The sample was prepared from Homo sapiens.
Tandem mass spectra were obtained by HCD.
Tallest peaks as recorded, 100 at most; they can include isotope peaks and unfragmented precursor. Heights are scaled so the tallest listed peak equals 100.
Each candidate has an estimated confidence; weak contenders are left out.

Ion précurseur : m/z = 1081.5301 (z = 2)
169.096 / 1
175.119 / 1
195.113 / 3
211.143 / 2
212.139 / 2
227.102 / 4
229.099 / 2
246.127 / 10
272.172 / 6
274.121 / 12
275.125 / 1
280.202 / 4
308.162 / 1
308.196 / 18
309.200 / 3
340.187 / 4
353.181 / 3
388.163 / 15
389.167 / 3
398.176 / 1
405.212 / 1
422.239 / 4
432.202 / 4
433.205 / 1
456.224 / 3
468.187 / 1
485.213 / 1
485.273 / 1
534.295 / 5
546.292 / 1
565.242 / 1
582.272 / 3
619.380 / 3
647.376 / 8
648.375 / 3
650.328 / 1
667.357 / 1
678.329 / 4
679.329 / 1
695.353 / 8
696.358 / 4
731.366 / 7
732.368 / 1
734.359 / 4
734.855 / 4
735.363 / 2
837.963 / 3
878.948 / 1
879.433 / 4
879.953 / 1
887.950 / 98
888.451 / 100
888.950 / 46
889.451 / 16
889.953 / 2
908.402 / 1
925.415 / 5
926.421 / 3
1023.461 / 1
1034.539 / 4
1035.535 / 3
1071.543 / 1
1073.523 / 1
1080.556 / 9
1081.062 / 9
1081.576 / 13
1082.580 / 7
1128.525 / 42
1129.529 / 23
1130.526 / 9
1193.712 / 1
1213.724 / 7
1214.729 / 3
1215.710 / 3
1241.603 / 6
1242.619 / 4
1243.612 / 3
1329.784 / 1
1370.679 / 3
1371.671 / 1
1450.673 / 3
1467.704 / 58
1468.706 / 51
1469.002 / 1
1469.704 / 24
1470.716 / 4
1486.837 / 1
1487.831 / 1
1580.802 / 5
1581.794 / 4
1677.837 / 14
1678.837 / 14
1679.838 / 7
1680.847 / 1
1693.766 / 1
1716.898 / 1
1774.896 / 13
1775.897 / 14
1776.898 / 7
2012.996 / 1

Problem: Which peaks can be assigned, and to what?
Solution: y1 +R = 175.12 | y2 +P = 272.17 | y3 +C[Carbamidomethyl] = 432.20 | y5 +WL = 731.37 | y9 = 1128.53 | y10 +I = 1241.60 | y12 +PE = 1467.70 | y12++ = 734.36 | y13 +L = 1580.80 | y14 +P = 1677.84 | y15 +P = 1774.90 | y15++ = 887.95 | b2 +C[Carbamidomethyl]L = 274.12 | b3 +N = 388.16 | b4 +P = 485.21 | b5 +P = 582.27 | b6 +L = 695.35 | b9 +PEI = 1034.54 | y12-NH3 = 1450.67 | y15-H2O++ = 878.95 | y15-NH3++ = 879.43 | b4-NH3 = 468.19 | b5-NH3 = 565.24 | b6-NH3 = 678.33 | a2 = 246.13 | a6 = 667.36 | int. PP = 195.11 | int. PL = 211.14 | int. PE = 227.10 | int. PPL = 308.20 | int. LPE = 340.19 | int. LNPP = 422.24 | int. PPLPE = 534.30 | int. PPLPEI = 647.38 | b2 isotope = 275.13 | int. PPL isotope = 309.20 | b3 isotope = 389.17 | y3 isotope = 433.21 | int. PPLPEI isotope = 648.38 | b6-NH3 isotope = 679.33 | b6 isotope = 696.36 | y5 isotope = 732.37 | y12++ isotope = 734.86 | y12++ 2nd isotope = 735.36 | y15++ isotope = 888.45 | y15++ 2nd isotope = 888.95 | y15++ 3rd isotope = 889.45 | b9 isotope = 1035.54 | y9 isotope = 1129.53 | y9 2nd isotope = 1130.53 | y12 isotope = 1468.71 | y12 2nd isotope = 1469.70 | y12 3rd isotope = 1470.72 | y13 isotope = 1581.79 | y14 isotope = 1678.84 | y14 2nd isotope = 1679.84 | y14 3rd isotope = 1680.85 | y15 isotope = 1775.90 | y15 2nd isotope = 1776.90

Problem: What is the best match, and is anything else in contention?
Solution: C[Carbamidomethyl]LNPPLPEIPNGEWLC[Carbamidomethyl]PR
Confidence: 0.99

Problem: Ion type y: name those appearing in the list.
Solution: y1, y2, y3, y5, y9, y10, y12, y13, y14 and y15.

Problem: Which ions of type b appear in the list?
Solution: b2, b3, b4, b5, b6 and b9.

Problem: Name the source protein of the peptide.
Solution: Chromodomain-helicase-DNA-binding protein 5 (CHD5, Q8TDI0), residues 442 to 459 (not unique: other genes encoding it, 1).